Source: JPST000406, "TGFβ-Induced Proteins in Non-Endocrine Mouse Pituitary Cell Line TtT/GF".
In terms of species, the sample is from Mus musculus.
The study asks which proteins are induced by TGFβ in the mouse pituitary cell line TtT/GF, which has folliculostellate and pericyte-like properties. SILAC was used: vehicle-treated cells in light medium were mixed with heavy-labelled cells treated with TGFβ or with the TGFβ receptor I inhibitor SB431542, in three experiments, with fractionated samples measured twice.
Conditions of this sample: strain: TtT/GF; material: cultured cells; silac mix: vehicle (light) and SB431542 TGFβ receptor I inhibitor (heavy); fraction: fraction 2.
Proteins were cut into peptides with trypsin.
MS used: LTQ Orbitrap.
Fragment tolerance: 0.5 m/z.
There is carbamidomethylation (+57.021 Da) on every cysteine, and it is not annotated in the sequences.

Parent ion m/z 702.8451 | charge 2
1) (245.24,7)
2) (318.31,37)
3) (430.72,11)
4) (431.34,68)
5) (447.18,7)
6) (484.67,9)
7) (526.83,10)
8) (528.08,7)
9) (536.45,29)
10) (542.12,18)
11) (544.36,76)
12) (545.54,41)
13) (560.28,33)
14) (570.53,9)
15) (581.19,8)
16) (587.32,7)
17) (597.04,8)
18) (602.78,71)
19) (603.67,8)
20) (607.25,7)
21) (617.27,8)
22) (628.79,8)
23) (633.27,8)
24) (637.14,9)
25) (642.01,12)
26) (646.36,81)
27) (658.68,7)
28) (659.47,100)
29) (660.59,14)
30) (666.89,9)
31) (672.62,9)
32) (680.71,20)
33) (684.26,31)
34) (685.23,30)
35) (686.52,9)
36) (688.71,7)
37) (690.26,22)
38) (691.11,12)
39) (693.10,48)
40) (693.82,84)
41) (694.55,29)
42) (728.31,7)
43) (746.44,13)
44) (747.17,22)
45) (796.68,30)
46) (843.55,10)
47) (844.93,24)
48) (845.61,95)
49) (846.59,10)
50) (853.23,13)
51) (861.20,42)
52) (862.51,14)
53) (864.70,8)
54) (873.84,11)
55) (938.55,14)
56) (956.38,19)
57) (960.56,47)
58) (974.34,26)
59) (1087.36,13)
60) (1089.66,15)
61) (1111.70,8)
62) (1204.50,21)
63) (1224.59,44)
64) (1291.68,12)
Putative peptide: ISDEDWDIIHR(+6) (firm, 99%)
Modifications: a heavy SILAC label on R11
Elemental formula: C55[13C]6H91N17O21
Backbone bonds with an ion: 10 of 10
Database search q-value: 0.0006
Precursor neutral mass: 1403.676 Da
Order not fixed by the main ion series: none
Assignments: y5+ = 659.47 | y6+ = 845.61 | prec-H2O++ = 693.82 | y10++ = 646.36 | y4+ = 544.36 | y9++ = 602.78 | y3+ = 431.34 | y7+ = 960.56 | b10+ = 1224.59 | b7+ = 861.20 | y2+ = 318.31 | b5+ = 560.28 | b8+ = 974.34 | y9+ = 1204.50 | b8-H2O+ = 956.38 | b5-H2O+ = 542.12 | y8+ = 1089.66 | y5+ isotope = 660.59 | b9+ = 1087.36 | b6+ = 746.44 | y10+ = 1291.68 | y6+ isotope = 846.59 | b6-H2O+ = 728.31